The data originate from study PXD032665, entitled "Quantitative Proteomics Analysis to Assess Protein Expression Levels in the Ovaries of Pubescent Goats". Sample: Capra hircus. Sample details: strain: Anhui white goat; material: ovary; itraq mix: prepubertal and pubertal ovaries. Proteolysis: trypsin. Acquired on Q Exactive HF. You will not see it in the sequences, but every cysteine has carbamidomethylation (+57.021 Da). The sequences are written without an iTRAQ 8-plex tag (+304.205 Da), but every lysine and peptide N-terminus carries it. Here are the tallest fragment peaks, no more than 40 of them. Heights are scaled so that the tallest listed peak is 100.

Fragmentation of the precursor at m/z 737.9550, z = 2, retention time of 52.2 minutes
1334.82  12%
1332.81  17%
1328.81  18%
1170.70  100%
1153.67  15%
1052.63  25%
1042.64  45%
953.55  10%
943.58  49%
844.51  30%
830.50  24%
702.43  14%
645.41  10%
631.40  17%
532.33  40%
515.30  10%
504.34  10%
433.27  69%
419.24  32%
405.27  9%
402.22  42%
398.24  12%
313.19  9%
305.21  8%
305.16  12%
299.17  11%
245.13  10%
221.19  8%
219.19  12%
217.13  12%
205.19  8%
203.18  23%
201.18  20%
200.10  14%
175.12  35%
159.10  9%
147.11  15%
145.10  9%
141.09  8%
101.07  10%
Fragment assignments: 175.12 (y1), 419.24 (y3), 645.41 (y5), 844.51 (y7), 1042.64 (y9), 433.27 (b1), 532.33 (b2), 631.40 (b3), 702.43 (b4), 830.50 (b5), 943.58 (b6), 305.16 (y2-NH3), 402.22 (y3-NH3), 515.30 (y4-NH3), 405.27 (a1), 504.34 (a2), 200.10 (int AQ), 217.13 (int PF-CO), 245.13 (int PF), 299.17 (int VAQ), 398.24 (int VVAQ), 101.07 (imm. Q), 305.21 (whole tag)
Proposed peptide: QVVAQILPFR
Match probability: 0.99
PTMs: only the fixed ones
Molecular formula: C62[13C]7H115N18[15N]O16
Calculated mass: 1473.8974 Da
Precursor error: -1.3 ppm
Neutral mass: 1473.895 Da
Order not fixed by the main ion series: P8-F9